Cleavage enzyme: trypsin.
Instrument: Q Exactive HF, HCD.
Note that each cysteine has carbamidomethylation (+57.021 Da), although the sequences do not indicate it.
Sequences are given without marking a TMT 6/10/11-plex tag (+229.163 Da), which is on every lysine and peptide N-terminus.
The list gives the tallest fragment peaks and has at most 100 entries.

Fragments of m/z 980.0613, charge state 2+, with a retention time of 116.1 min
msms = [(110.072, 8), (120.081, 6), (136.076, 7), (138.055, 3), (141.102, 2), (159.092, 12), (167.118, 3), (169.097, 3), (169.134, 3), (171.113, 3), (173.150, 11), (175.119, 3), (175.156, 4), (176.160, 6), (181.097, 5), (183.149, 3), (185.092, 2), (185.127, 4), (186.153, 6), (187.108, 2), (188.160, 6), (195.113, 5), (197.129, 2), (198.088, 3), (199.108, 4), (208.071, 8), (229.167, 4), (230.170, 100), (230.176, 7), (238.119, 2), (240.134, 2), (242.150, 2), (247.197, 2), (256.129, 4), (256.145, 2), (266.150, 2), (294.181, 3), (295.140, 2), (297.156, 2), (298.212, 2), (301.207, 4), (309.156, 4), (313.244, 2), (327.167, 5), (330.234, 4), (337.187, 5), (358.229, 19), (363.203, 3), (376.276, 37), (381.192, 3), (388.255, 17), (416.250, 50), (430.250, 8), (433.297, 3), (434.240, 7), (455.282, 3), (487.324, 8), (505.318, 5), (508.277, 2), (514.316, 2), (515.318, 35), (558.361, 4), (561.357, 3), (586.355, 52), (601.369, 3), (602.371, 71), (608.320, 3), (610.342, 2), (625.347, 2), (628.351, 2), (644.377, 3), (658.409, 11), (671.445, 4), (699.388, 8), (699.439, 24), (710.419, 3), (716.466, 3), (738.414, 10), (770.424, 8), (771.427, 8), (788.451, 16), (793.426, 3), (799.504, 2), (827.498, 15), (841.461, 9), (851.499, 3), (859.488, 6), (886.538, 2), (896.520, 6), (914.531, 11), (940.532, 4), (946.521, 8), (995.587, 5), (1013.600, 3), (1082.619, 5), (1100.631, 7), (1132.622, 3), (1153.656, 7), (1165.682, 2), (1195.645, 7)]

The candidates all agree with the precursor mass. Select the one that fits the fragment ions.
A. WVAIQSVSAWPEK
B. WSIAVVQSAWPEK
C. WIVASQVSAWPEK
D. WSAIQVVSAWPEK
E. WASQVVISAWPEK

Select A (WVAIQSVSAWPEK). b and y ions matched: 15 for A, 9 for B, 11 for C, 10 for D and 9 for E.

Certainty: secure, 99%
Ion assignments:
376.276  y1
505.318  y2
602.371  y3
788.451  y4
859.488  y5
946.521  y6
1132.622  y8
416.250  b1
515.318  b2
586.355  b3
699.439  b4
827.498  b5
914.531  b6
1013.600  b7
1100.631  b8
771.427  y4-NH3
896.520  b6-H2O
995.587  b7-H2O
1082.619  b8-H2O
1153.656  b9-H2O
388.255  a1
487.324  a2
558.361  a3
671.445  a4
799.504  a5
886.538  a6
169.097  internal SV-H2O
171.113  internal VA
185.127  internal AI
187.108  internal SV
242.150  internal IQ
159.092  imm W
230.170  cleaved tag